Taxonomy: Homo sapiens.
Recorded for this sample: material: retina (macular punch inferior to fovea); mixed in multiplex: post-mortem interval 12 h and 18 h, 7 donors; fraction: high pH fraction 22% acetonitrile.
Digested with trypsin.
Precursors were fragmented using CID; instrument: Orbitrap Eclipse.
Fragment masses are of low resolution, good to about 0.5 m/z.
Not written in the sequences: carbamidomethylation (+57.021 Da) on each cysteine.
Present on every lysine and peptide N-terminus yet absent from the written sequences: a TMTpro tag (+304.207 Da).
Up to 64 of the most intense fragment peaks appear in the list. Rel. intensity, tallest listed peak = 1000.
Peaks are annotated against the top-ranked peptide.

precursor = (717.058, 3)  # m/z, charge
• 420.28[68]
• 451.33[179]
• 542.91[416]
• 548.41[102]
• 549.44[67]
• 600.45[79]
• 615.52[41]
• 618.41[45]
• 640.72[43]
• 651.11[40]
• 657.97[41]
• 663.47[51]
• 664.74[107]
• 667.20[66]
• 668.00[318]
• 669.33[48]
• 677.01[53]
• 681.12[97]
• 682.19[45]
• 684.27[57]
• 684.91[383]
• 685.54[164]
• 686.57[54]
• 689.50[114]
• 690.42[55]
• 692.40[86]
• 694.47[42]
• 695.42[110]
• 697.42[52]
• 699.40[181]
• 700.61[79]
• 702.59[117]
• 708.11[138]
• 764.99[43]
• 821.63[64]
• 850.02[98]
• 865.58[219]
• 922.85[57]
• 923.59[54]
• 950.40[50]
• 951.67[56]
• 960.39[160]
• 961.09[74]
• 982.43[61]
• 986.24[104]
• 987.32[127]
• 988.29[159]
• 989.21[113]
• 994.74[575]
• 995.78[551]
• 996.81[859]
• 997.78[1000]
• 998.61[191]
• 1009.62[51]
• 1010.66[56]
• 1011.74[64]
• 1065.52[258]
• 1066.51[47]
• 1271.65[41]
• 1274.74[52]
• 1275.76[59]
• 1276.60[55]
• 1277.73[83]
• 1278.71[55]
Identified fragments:
- y_1 +K, 451.33
- y_3 +NK, 997.78
- y_4^2 +S, 542.91
- y_5^2 +D, 600.45
- y_6^2 +E, 664.74
- y_8^2 +AE, 764.99
- y_9^3 +N, 548.41
- b_1 +D, 420.28
- b_4 +SNA, 692.40
- b_5 +E, 821.63
- b_6 +E, 950.40
- b_7 +D, 1065.52
- b_10^2 +SNK, 850.02
- y_10^2 or y_2-18, 865.58
- y_3+i, 998.61
- b_7+i, 1066.51
Proposed peptides: {"DSNAEEDSNKK": "99%"}
Chemical formula: C71[13C]21H152N18[15N]6O33
Theoretical neutral mass: 2148.1480 Da
Bond coverage: 9 of 10
Precursor neutral mass: 2148.152 Da
Order not shown by the fragments: N9-K10